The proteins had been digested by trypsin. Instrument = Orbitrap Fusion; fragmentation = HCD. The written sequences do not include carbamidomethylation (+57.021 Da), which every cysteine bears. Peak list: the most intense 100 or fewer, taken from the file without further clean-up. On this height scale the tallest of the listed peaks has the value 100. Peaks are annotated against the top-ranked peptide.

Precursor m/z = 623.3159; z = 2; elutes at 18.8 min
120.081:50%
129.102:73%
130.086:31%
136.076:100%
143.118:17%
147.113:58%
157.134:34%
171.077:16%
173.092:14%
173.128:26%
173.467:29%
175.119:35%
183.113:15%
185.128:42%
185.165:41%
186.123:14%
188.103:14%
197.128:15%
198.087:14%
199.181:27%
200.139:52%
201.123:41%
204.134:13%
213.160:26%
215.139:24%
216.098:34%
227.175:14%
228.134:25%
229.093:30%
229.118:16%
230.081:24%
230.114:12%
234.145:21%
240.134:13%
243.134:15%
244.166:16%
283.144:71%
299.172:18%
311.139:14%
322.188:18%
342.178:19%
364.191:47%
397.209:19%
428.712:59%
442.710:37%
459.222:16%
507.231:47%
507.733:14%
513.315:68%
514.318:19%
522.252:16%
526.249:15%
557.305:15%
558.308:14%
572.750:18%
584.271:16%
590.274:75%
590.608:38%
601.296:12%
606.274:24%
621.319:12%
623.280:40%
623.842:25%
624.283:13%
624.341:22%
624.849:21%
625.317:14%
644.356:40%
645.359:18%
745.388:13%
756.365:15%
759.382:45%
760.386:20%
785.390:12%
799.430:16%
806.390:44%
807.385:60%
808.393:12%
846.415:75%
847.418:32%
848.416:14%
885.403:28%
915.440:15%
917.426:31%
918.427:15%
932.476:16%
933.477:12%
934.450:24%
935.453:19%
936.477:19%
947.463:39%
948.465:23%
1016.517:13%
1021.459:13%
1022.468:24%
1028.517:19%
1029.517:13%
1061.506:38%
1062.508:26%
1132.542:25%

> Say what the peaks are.
  175.119 y(1) +R
  513.315 y(5)
  644.356 y(6) +M
  759.382 y(7) +D
  846.415 y(8) +S
  947.463 y(9) +T
  1061.506 y(10) +N
  1132.542 y(11) +A
  185.128 b(2) +IA
  299.172 b(3) +N
  522.252 y(10)-H2O++
  584.271 b(6)-H2O
  157.134 a(2)
  514.318 y(5) isotope
  645.359 y(6) isotope
  760.386 y(7) isotope
  847.418 y(8) isotope
  848.416 y(8) 2nd isotope
  948.465 y(9) isotope
  1062.508 y(10) isotope

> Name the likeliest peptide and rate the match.
IANTSDMPVAAR, 99%

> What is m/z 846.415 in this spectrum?
m/z 846.415 is identified as y(8), representing the last 8 residues (SDMPVAAR), charge 1+.